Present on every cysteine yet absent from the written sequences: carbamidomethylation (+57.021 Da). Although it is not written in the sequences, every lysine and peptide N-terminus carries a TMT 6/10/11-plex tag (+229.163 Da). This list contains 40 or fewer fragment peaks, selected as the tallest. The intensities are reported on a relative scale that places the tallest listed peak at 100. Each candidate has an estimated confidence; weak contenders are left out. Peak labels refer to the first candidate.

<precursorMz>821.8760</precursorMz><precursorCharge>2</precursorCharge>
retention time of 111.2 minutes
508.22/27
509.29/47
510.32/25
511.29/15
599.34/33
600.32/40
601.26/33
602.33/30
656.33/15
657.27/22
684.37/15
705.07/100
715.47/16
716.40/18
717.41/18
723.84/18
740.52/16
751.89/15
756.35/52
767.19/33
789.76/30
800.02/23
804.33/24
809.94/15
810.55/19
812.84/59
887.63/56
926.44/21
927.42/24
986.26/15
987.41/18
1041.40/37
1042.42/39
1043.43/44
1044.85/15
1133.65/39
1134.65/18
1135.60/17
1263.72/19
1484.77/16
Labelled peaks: b4 657.27 | y7 756.35 | parent-H2O++ 812.84 | b6 887.63 | y9 986.26 | b9 1263.72
Rank 1: IQVSVMDCTGCGS
Probability: 0.40
Lower-ranked matches: none close
Observed mass: 1641.737 Da

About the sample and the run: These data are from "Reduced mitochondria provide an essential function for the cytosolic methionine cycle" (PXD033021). The sample originates from Paratrimastix pyriformis. Recorded for this sample: material: cells; tmt channels: differential centrifugation subcellular fractions (LOPIT). The digest was prepared with trypsin. Instrument and fragmentation method: Orbitrap Fusion, CID. Fragment masses are of low resolution, good to about 0.5 m/z.